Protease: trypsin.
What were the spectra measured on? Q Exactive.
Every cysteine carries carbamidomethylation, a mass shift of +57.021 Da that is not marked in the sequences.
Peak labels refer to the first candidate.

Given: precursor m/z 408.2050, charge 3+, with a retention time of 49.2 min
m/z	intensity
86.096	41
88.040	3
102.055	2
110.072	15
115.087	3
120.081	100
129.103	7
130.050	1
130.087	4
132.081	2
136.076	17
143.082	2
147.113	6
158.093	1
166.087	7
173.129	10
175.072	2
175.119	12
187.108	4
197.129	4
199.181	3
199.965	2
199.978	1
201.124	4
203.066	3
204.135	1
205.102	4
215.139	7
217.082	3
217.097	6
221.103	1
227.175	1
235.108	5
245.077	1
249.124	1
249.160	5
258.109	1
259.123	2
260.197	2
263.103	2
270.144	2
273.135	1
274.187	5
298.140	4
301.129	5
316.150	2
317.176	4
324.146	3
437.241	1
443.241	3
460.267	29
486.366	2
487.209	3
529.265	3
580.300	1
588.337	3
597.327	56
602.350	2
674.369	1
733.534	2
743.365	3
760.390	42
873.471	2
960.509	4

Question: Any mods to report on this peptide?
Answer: None to report.

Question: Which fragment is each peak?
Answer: 175.12 y(1) +R, 274.19 y(2) +V, 460.27 y(3) +W, 597.33 y(4) +H, 760.39 y(5) +Y, 873.47 y(6) +L, 437.24 y(6)^2, 960.51 y(7) +S, 263.10 b(2) +FD, 158.09 y(1)-17, 443.24 y(3)-17, 580.30 y(4)-17, 743.37 y(5)-17, 529.27 y(8)-18^2, 235.11 a(2), 173.13 int(SL-28), 175.07 int(DS-28), 201.12 int(SL), 203.07 int(DS), 273.14 int(YH-28), 298.14 int(DSL-18), 301.13 int(YH), 316.15 int(DSL), 324.15 int(HW), 487.21 int(YHW), 86.10 immonium L/I, 88.04 immonium D, 110.07 immonium H, 120.08 immonium F, 136.08 immonium Y

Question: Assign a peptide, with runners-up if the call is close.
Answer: FDSLYHWVR, 0.99

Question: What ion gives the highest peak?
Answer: The peak at m/z 120.081 belongs to immonium F, i.e. the immonium ion of phenylalanine.

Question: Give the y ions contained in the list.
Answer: y1, y2, y3, y4, y5, y6 and y7.

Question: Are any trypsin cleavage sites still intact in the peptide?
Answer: Missed sites: 0.